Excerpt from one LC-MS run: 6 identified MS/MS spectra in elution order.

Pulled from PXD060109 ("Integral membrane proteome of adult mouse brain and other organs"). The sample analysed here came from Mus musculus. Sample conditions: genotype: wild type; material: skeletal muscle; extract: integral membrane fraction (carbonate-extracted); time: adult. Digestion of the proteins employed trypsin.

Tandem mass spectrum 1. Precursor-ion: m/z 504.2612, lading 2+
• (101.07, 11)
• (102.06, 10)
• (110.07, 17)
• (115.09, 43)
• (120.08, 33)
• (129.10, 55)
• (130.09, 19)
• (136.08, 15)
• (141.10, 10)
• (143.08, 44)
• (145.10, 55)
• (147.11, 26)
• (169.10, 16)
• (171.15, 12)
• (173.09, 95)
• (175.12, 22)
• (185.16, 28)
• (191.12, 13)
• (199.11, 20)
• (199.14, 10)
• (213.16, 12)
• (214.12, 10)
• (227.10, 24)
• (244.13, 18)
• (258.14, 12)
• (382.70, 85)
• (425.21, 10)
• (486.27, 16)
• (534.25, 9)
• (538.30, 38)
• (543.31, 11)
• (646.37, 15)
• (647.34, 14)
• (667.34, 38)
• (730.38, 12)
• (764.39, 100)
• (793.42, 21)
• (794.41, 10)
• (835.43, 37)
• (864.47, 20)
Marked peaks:
mz,ion
175.12,y1
425.21,y3
538.30,y4
667.34,y5
764.39,y6
382.70,y6²⁺
835.43,y7
173.09,b2
244.13,b3
145.10,a2
115.09,int. AA-CO
141.10,int. AP-CO
143.08,int. AA
169.10,int. AP
199.11,int. PE-CO
227.10,int. PE
102.06,immonium E
136.08,immonium Y
Matches:
1. TAAPELSYR, confident

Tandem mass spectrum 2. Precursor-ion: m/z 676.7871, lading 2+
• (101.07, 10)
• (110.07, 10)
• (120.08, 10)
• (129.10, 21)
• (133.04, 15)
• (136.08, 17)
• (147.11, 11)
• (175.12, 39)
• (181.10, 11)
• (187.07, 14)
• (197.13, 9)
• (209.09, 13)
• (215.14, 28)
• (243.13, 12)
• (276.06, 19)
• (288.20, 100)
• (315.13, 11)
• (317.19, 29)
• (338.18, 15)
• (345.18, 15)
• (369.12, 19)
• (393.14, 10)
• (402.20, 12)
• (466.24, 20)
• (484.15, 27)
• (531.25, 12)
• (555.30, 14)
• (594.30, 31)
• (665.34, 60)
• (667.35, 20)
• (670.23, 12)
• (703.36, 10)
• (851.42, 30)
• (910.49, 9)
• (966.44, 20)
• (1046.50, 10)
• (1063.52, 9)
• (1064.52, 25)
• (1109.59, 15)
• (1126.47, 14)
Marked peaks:
mz,ion
175.12,y1
338.18,y2
466.24,y3
594.30,y4
665.34,y5
851.42,y6
966.44,y7
1126.47,y8
209.09,b2-H2O
369.12,b3-H2O
484.15,b4-H2O
670.23,b5-H2O
276.06,int. C[+57.0215]D
101.07,immonium Q
133.04,immonium C(cam)
136.08,immonium Y
Matches:
1. EPC[+57.0215]DWAQQYR, confident

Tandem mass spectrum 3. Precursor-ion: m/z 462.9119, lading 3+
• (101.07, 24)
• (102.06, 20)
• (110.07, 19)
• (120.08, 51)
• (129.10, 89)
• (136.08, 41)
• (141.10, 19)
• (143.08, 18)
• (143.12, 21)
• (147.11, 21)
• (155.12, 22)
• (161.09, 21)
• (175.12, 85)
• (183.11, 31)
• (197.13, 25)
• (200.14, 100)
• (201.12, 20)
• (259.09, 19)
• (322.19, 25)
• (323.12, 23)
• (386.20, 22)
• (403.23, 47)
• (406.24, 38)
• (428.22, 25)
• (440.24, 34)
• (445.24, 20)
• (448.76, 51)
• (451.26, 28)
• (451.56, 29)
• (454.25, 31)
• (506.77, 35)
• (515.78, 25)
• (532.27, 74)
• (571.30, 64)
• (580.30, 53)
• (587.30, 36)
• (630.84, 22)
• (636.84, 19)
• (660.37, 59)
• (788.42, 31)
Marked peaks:
mz,ion
175.12,y1
403.23,y3
532.27,y4
660.37,y5
788.42,y6
451.26,y7²⁺
515.78,y8²⁺
580.30,y9²⁺
636.84,y10²⁺
386.20,y3-NH3
506.77,y8-H2O²⁺
571.30,y9-H2O²⁺
200.14,a2
259.09,int. EE
101.07,immonium Q
102.06,immonium E
Matches:
1. NLEELQKEIDR, confident

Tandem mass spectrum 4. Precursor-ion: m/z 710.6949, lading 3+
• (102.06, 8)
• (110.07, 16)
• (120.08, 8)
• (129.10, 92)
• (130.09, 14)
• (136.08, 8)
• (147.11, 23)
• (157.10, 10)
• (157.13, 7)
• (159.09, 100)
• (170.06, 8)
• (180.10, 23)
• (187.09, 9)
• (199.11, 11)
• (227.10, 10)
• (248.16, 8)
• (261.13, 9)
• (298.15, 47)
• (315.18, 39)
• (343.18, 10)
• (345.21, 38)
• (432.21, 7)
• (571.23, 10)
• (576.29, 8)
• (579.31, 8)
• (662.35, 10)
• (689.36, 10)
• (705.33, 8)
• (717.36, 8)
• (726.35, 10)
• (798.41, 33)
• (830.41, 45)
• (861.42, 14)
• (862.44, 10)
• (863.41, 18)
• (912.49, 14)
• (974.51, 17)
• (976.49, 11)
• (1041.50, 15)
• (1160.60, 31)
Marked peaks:
mz,ion
147.11,y1
248.16,y2
345.21,y3
579.31,y5
726.35,y6
863.41,y7
432.21,y7²⁺
976.49,y8
717.36,y12²⁺
830.41,y14²⁺
157.10,b2
343.18,b3
798.41,b7
1041.50,b9
130.09,y1-NH3
662.35,y6-CH4SO
129.10,a2
315.18,a3
689.36,precursor-CH4SO³⁺
199.11,int. PT
227.10,int. PE
571.23,int. PETNE
102.06,immonium E
110.07,immonium H
120.08,immonium F
159.09,immonium W
Matches:
1. GVWKPETNEILHM[+15.9949]SFPTK, confident

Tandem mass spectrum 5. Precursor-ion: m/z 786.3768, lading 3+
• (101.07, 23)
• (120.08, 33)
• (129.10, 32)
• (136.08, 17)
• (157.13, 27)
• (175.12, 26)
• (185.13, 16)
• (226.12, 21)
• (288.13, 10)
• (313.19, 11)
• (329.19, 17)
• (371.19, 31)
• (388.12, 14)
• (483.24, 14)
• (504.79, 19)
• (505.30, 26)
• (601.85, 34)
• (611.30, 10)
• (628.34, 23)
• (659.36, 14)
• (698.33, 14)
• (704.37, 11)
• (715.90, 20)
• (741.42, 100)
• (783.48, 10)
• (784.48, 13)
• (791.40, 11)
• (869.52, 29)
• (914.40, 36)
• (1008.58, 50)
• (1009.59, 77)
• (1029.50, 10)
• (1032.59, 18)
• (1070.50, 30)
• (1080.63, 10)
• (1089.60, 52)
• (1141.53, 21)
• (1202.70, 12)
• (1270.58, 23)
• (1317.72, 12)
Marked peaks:
mz,ion
175.12,y1
483.24,y5
611.30,y6
698.33,y7
914.40,y9
1070.50,y11
1141.53,y12
1270.58,y13
185.13,b2
313.19,b3
157.13,a2
371.19,int. LQE
101.07,immonium Q
Matches:
1. ALQEM[+15.9949]LANTVEAGVESSQGGGHR, fairly confident

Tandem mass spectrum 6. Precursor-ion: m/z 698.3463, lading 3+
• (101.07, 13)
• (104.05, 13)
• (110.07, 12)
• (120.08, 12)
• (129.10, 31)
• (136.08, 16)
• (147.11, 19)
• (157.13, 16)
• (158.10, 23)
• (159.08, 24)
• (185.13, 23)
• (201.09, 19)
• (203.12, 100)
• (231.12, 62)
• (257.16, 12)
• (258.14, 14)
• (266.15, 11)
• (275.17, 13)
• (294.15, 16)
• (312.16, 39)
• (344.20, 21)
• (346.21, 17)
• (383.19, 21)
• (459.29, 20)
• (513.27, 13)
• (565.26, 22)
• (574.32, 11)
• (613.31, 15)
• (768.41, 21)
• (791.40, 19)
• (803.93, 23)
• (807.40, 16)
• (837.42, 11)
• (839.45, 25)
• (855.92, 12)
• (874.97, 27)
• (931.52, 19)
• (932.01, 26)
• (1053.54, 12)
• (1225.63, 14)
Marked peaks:
mz,ion
147.11,y1
565.26,y5
807.40,y7
1053.54,y9
1225.63,y11
613.31,y11²⁺
791.40,y14²⁺
855.92,y15²⁺
312.16,b3
383.19,b4
129.10,y1-H2O
294.15,b3-H2O
101.07,immonium Q
104.05,immonium M
120.08,immonium F
Matches:
1. [-17.0265]-QSLAEEQVTAFVNKPSM[+15.9949]SK, fairly confident
Probable second peptide in the scan: MVLAAAGGVEHQQLLDLAQK, 3+, precursor 698.05. Ions: b2 231.12, y2 275.17, b3 344.20, y3 346.21, y4 459.29, y5 574.32